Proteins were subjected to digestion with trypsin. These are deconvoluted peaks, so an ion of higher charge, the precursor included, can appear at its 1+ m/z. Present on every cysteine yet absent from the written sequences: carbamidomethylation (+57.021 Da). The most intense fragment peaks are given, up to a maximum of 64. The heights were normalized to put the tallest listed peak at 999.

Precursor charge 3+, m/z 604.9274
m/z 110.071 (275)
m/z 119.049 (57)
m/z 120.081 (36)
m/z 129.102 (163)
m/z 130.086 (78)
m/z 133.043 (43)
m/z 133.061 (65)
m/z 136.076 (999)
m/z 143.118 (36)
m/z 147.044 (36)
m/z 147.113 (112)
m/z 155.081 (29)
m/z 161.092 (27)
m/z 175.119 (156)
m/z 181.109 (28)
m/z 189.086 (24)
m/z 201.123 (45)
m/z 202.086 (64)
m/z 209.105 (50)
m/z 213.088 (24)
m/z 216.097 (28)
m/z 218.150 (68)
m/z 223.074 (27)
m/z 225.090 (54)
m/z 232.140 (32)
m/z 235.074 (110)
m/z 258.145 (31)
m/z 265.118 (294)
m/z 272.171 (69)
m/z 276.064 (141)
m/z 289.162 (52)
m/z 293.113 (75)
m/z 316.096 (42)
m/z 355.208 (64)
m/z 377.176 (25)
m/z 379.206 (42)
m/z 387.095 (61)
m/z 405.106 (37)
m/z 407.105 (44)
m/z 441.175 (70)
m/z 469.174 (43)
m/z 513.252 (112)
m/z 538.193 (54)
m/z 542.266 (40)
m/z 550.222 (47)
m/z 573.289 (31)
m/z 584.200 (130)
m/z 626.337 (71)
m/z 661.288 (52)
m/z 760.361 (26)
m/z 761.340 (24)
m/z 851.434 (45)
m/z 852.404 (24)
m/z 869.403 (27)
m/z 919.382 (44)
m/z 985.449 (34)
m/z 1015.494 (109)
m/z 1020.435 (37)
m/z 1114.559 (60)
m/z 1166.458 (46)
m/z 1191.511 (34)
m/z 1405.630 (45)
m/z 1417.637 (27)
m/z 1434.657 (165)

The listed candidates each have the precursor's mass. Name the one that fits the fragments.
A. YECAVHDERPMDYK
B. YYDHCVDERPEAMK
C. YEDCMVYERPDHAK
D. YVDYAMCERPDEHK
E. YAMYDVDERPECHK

Answer: C

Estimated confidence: 0.99
Peak annotations:
y1 +K: 147.113
y2 +A: 218.150
y3 +H: 355.208
y8: 1015.494
y9 +V: 1114.559
y11 +CM: 1405.630
b2 +YE: 293.113
y1-H2O: 129.102
y1-NH3: 130.086
y2-NH3: 201.123
a2: 265.118
int. HA-CO: 181.109
int. HA: 209.105
int. PD: 213.088
int. DC: 276.064
int. EDC-H2O: 387.095
int. EDC: 405.106
int. DCM: 407.105
imm. H: 110.071
imm. C(cam): 133.043
imm. Y: 136.076